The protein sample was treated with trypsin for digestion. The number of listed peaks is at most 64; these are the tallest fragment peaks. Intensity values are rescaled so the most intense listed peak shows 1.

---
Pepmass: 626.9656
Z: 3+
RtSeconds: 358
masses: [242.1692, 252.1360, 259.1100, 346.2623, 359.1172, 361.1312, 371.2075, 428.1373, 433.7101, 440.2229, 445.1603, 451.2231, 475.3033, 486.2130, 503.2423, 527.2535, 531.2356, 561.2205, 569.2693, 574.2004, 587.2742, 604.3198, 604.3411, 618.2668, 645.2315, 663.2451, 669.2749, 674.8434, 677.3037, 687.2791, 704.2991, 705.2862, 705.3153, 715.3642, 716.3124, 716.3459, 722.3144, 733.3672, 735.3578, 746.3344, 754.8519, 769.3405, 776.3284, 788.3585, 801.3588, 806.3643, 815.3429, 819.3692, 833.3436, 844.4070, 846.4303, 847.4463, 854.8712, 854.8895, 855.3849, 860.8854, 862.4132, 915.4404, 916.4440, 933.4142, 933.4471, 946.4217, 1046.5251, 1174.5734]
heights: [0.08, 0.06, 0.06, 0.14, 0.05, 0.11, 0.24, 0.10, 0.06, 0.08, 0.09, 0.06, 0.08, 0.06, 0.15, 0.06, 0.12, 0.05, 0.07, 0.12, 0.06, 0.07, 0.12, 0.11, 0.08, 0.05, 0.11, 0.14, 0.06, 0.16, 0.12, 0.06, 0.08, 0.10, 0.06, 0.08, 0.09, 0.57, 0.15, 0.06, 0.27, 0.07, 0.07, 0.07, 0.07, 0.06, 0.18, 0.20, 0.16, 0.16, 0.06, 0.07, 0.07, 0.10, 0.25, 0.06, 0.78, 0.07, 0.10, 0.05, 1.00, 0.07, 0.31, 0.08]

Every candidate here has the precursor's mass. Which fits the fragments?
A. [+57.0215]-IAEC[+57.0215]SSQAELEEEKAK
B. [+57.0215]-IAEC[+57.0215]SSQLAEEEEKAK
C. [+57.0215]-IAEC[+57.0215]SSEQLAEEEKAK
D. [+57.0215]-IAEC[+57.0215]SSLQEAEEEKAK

Option B.

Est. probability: 0.85
Annotation: 604.3198 y5 | 618.2668 b5 | 674.8434 y12²⁺ | 687.2791 b6-H2O | 705.2862 b6 | 715.3642 y6-H2O | 716.3459 y6-NH3 | 733.3672 y6 | 746.3344 y13-NH3²⁺ | 754.8519 y13²⁺ | 815.3429 b7-H2O | 819.3692 y14²⁺ | 833.3436 b7 | 844.4070 y7-H2O | 854.8895 y15²⁺ | 862.4132 y7 | 915.4404 y8-H2O | 916.4440 y8-NH3 | 933.4471 y8 | 946.4217 b8 | 1046.5251 y9 | 1174.5734 y10